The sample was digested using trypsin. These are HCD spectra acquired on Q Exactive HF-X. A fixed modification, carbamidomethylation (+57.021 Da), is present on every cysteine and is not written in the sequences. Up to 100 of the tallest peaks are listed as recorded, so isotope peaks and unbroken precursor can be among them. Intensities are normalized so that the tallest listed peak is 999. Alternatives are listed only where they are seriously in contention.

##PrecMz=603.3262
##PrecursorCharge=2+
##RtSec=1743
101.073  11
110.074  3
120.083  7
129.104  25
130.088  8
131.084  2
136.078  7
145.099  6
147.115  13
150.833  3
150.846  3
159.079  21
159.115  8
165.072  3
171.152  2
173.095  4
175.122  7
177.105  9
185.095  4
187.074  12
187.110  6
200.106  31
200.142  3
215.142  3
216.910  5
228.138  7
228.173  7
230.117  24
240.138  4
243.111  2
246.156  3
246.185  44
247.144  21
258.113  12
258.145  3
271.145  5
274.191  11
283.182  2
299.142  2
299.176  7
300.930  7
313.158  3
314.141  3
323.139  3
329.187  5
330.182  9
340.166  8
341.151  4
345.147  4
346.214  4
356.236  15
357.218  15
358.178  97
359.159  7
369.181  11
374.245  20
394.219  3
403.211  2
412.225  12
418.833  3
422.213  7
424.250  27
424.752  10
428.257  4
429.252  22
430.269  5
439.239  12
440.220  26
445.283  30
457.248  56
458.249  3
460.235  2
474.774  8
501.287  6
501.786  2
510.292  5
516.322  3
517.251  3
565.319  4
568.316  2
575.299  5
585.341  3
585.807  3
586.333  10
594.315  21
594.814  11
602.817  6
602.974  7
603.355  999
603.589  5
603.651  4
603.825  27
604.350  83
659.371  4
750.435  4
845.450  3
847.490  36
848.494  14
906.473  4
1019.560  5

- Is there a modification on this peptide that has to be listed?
  Nope.

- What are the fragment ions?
  175.122 y1+ +R, 565.319 y4+ +LNY, 750.435 y6+ +GK, 847.490 y7+ +P, 424.250 y7++, 474.774 y8++ +T, 510.292 y9++ +A, 187.074 b2+ +GE, 258.113 b3+ +A, 359.159 b4+ +T, 501.287 y9-H2O++, 341.151 b4-H2O+, 159.079 a2+, 230.117 a3+, 594.315 parent-H2O++, 283.182 internal PGK, 356.236 internal KLN, 136.078 immonium Y, 424.752 y7++ isotope, 501.786 y9-H2O++ isotope, 594.814 parent-H2O++ isotope, 848.494 y7+ isotope

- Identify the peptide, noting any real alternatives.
  GEATPGKLNYR
Match confidence: very strong, 99%

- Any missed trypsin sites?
  The number of missed sites is 1: after K7.

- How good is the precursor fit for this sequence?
  Expected m/z 603.3173; deviation +14.8 ppm.

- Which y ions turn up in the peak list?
  y1, y4, y6, y7, y8 and y9.